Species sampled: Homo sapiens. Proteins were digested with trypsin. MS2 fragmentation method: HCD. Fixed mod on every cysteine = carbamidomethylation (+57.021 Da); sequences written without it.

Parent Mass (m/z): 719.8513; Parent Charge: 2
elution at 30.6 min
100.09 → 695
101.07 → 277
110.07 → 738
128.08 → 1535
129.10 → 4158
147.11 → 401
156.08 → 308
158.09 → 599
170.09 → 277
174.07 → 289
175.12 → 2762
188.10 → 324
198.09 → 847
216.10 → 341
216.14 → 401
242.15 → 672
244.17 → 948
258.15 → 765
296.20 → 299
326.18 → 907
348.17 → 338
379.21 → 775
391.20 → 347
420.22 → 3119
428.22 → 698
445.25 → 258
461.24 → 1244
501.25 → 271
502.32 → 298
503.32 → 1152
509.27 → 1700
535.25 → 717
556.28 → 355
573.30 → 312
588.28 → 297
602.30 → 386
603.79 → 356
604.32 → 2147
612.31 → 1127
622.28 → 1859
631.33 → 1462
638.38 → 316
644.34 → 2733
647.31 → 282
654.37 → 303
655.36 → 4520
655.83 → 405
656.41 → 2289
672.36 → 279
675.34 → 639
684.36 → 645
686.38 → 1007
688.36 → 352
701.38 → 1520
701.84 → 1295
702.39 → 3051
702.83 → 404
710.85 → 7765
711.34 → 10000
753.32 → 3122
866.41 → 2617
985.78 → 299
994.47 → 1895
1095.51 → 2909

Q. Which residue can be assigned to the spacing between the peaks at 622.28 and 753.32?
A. The gap is 131.04, which matches methionine (M), residue mass 131.04.

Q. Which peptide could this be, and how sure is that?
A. QSKTQLMSDGTSR
Estimated probability: 99%

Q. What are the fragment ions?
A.
101.07	a(1)
158.09	y(1)-NH3
175.12	y(1)
188.10	a(2)
198.09	b(2)-H2O
216.10	b(2)
216.14	int. SK
242.15	int. QL
326.18	b(3)-H2O
420.22	y(4)
428.22	b(4)-NH3
445.25	b(4)
535.25	y(5)
556.28	b(5)-NH3
573.30	b(5)
603.79	y(11)-NH3²⁺
612.31	y(11)²⁺
622.28	y(6)
647.31	y(12)-NH3²⁺
655.83	y(12)²⁺
686.38	b(6)
710.85	parent-H2O²⁺
711.34	parent-NH3²⁺
753.32	y(7)
866.41	y(8)
994.47	y(9)
1095.51	y(10)

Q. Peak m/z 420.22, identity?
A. That peak, m/z 420.22, is y(4): the last 4 residues (GTSR), charge 1+.

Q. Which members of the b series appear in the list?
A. b2, b4, b5 and b6.